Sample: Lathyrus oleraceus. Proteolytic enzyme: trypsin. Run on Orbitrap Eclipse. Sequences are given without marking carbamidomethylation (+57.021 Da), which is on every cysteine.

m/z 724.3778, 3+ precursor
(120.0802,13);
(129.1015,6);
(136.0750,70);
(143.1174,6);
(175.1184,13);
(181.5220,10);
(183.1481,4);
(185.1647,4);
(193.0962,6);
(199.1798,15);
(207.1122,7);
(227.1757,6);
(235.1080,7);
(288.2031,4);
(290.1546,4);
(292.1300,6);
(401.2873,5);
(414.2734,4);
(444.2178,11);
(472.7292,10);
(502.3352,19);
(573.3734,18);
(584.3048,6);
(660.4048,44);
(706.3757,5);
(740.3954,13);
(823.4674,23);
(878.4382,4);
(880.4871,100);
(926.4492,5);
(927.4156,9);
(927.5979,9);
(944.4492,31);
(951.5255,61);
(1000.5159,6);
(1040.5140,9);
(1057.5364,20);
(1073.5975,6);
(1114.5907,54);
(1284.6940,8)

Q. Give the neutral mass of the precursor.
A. 2170.112 Da = 3 × (m/z − 1.00728).

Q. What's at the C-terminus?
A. Arginine (R).

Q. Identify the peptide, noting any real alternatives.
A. ILQNDGVM[+15.9949]GLYAGYSATLLR (confidence 99%)

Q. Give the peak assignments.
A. 175.1184 y1 +R | 288.2031 y2 +L | 401.2873 y3 +L | 502.3352 y4 +T | 573.3734 y5 +A | 660.4048 y6 +S | 823.4674 y7 +Y | 880.4871 y8 +G | 951.5255 y9 +A | 1114.5907 y10 +Y | 1284.6940 y12 +GL | 227.1757 b2 +IL | 584.3048 b5 +QND | 740.3954 b7 +GV | 944.4492 b9 +M[+15.9949]G | 1057.5364 b10 +L | 926.4492 b9-H2O | 1040.5140 b10-NH3 | 199.1798 a2 | 207.1122 YA-CO internal | 235.1080 YA internal | 292.1300 YAG internal | 136.0750 Imm-Y

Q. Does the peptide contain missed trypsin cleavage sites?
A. No site was missed.

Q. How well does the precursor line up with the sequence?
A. m/z calculated: 724.3770. Resulting error: +1.1 ppm.

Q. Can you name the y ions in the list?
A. y1, y2, y3, y4, y5, y6, y7, y8, y9, y10 and y12.